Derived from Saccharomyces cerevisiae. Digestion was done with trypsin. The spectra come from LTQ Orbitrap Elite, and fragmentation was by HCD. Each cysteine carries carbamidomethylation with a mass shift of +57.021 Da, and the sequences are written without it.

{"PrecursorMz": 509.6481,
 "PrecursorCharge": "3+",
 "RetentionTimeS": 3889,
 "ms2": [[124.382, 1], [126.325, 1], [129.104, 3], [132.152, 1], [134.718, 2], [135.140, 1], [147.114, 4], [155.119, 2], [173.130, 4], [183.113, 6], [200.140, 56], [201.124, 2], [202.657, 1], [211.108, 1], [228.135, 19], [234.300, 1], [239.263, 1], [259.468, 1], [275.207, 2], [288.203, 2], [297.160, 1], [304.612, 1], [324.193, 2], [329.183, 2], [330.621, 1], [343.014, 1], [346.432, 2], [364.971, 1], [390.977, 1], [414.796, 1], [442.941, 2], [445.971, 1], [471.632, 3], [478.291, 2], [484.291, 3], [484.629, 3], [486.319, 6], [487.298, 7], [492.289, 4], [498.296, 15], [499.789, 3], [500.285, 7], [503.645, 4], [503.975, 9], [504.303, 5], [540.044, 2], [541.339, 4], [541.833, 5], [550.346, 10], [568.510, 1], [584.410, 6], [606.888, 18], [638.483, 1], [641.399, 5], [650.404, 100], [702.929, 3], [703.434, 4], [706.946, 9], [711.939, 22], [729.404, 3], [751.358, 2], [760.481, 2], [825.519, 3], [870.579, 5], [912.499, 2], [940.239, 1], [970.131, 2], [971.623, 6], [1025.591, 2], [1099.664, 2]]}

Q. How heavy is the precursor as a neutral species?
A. Multiplying (m/z − 1.00728) by 3 gives a neutral mass of 1525.922 Da.

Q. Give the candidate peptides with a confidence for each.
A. NLSLQTGTKPVLKK
Conf.: 0.99

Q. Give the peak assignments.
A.
mz,ion
129.104,y1-H2O+
147.114,y1+
173.130,internal-LS-CO
183.113,internal-LS-H2O
200.140,a2+
201.124,internal-LS
211.108,b2-NH3+
228.135,b2+
275.207,y2+
297.160,b3-H2O+
329.183,internal-SLQ
471.632,y13+++
486.319,y9++
503.645,p-H2O+++
503.975,p-NH3+++
541.339,y10-H2O++
541.833,y10-NH3++
550.346,y10++
584.410,y5+
606.888,y11++
641.399,y12-H2O++
650.404,y12++
706.946,y13++
870.579,y8+
971.623,y9+